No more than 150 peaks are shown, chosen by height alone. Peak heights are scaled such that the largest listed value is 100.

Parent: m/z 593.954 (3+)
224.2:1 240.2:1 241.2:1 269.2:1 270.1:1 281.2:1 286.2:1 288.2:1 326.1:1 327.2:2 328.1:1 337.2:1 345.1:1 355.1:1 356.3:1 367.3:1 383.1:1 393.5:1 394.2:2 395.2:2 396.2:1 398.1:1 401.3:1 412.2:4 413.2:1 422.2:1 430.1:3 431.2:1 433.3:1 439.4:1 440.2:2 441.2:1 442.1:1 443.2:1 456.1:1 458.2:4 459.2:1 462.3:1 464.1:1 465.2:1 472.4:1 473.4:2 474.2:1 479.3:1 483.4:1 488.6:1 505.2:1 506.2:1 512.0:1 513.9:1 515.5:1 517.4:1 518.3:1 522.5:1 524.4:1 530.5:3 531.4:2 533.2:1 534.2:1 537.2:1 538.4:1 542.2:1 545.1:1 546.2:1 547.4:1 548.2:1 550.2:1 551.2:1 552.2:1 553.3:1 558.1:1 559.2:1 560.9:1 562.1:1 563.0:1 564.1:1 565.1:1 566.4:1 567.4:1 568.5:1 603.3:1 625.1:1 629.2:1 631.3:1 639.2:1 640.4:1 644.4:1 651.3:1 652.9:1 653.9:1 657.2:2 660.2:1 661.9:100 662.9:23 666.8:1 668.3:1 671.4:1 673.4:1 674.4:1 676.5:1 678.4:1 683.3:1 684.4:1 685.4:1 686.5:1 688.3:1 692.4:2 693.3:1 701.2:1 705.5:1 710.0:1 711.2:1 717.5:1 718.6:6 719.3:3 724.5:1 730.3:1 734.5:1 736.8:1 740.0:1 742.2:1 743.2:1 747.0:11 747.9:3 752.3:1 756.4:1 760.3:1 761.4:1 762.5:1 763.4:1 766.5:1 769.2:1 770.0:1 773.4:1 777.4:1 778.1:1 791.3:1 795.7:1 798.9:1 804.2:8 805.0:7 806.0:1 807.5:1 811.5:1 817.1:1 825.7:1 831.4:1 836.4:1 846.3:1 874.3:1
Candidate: GDDGIFDDNFIEER[Label:13C(6)]K[Label:2H(4)] (99%)
Theoretical neutral mass: 1778.8356 Da
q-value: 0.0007
From protein: Sorting nexin-3 (SNX3, O60493)
Protein positions: 105-119
Species: Homo sapiens
Order not fixed by the main ion series: G1-D2, F6-K15
Annotation: y_10^2+ 661.9, y_11^2+ 718.6, y_12^2+ 747.0, y_13^2+ 804.2, b_5 458.2, b_4-H2O 327.2, a_5 430.1, b_5 isotope 459.2

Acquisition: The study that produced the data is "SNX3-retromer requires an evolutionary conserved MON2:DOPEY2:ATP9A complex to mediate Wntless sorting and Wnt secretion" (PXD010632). The sample material stems from Homo sapiens. The sample: strain: RPE-1; material: cell lysate; extract: GFP nanotrap immunoprecipitation; silac channels: GFP (light), GFP-SNX3 (medium), GFP-SNX12 (heavy). Peptides were produced with trypsin as the protease. The fragmentation method was CID, and the measurements were made on LTQ Orbitrap Velos. MS2 resolution: low (0.5 m/z tolerance).